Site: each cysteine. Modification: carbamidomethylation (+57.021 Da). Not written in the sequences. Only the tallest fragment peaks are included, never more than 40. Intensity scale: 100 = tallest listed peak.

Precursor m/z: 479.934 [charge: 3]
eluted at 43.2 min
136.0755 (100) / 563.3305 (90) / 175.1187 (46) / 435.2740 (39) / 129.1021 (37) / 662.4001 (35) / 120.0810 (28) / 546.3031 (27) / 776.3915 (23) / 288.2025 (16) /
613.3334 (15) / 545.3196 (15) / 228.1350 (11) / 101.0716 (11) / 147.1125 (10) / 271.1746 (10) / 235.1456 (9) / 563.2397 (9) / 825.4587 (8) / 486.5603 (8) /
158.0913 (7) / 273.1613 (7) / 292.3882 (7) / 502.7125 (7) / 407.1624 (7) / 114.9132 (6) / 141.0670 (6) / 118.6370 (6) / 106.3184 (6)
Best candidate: LKQDGAYVQFLR - very high, 98%
Modified residues: none; Formula: C66H104N18O18; Matched intensity: 79%; Cleavages seen: 6 of 11; Organism: Aspergillus brasiliensis; Observed mass: 1436.780 Da; Residues whose order the peaks leave open: L1-A6
Interpreted peaks: 175.12 is y1 +R | 288.20 is y2 +L | 435.27 is y3 +F | 563.33 is y4 +Q | 662.40 is y5 +V | 825.46 is y6 +Y | 613.33 is b6 | 776.39 is b7 +Y | 158.09 is y1-NH3 | 271.17 is y2-NH3 | 545.32 is y4-H2O | 546.30 is y4-NH3 | 228.14 is internal VQ | 101.07 is imm Q | 120.08 is imm F | 136.08 is imm Y

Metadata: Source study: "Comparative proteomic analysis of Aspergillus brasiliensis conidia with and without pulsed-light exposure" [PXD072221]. Sample organism: Aspergillus brasiliensis CBS 101740. Cleaved with trypsin. Instrument | Q Exactive HF.